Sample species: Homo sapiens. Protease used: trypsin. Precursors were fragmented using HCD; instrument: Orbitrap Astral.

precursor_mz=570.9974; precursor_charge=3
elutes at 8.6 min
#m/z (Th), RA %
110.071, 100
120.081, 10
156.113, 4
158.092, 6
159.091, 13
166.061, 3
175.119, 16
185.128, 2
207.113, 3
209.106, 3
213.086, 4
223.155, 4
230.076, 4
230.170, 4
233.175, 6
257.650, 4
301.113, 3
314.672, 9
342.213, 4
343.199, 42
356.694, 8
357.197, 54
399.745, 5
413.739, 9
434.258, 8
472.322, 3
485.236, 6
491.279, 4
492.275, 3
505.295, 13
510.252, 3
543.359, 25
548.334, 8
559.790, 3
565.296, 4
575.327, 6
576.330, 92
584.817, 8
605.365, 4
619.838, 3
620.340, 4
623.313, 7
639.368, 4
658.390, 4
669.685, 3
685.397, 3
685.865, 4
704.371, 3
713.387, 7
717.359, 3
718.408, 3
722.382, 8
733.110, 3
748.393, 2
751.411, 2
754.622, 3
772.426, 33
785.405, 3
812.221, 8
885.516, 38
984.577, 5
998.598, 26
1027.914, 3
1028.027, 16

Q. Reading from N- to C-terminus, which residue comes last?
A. Arginine (R).

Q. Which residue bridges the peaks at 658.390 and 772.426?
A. The difference is 114.036, which corresponds to asparagine (N), residue mass 114.043.

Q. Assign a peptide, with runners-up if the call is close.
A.
- [+304.2071]-EAAHLLNDALAIR - 99%

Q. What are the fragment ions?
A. y1 +R at 175.119, y4 +LAI at 472.322, y5 +A at 543.359, y6 +D at 658.390, y7 +N at 772.426, y8 +L at 885.516, y9 +L at 998.598, y12^2 +AAH at 639.368, b1 +[+304.2071]-E at 434.258, b2 +A at 505.295, b3 +A at 576.330, b4 +H at 713.387, b4^2 at 357.197, b5^2 +L at 413.739, b8^2 +LND at 584.817, b9^2 +A at 620.340, y1-NH3 at 158.092, y3-NH3 at 342.213, a3 at 548.334, a4 at 685.397, int(AL) at 185.128, int(ND) at 230.076, int(NDA) at 301.113, imm. H at 110.071

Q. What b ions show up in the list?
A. b1, b2, b3, b4, b5, b8 and b9.

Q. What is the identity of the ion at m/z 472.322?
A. The identity of the m/z 472.322 peak is y4: the last 4 residues (LAIR), charge 1+.

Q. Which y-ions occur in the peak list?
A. y1, y4, y5, y6, y7, y8, y9 and y12.

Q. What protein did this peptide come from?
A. Kinesin light chain 2 (KLC2, Q9H0B6), residues 258 to 270.